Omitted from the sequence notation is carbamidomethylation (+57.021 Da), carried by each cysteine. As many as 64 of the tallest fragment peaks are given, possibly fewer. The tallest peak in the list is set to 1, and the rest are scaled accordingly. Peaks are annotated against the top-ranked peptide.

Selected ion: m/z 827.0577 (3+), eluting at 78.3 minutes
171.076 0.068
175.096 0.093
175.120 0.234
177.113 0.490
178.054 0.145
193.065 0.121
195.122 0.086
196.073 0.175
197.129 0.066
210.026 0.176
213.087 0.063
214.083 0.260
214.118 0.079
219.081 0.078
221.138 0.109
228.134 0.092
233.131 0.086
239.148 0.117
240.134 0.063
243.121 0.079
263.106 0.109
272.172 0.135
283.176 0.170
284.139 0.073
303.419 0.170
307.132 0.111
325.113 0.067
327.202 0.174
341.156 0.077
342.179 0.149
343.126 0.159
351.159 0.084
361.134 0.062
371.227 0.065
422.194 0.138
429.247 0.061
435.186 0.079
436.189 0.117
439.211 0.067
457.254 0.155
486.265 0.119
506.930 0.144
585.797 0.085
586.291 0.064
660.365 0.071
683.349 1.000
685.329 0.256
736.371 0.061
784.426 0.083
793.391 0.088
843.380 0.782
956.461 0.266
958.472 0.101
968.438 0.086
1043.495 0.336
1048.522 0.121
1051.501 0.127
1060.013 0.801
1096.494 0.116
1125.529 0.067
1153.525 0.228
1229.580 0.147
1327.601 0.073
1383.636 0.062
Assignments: {"175.120": "y1", "214.083": "b2-H2O", "272.172": "y2", "284.139": "int. PW", "342.179": "y6++", "343.126": "b3-H2O", "361.134": "b3", "422.194": "y7++", "457.254": "y4", "586.291": "y5", "683.349": "y6", "685.329": "b6", "843.380": "y7", "956.461": "y8", "968.438": "b9", "1043.495": "y9", "1051.501": "y19-NH3++", "1060.013": "y19++", "1096.494": "b10", "1125.529": "a11", "1153.525": "b11", "1229.580": "y10", "1383.636": "y12"}
ID: (carb)-STEPARPGEQGPWSLCPENAPR (85%)
Monoisotopic mass: 2478.1346 Da
Precursor mass error: +6.7 ppm
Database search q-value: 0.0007
Protein: Plastocyanin-like domain-containing protein (NITINOP_0723, A0A0S4KVS0)
Position in protein: 676-697
Taxon: Candidatus Nitrospira

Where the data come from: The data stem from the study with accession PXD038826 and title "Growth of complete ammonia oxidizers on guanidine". The sample was sourced from Candidatus Nitrospira inopinata. Cells lysed in urea/thiourea, reduced with DTT, alkylated with iodoacetamide, trypsin digested, desalted on C18 ZipTips; nanoLC-MS on Q Exactive HF, Orbitrap MS 350-1550 m/z at 120,000 resolution. The digest was prepared with trypsin. Spectra from Q Exactive HF, fragmentation method HCD.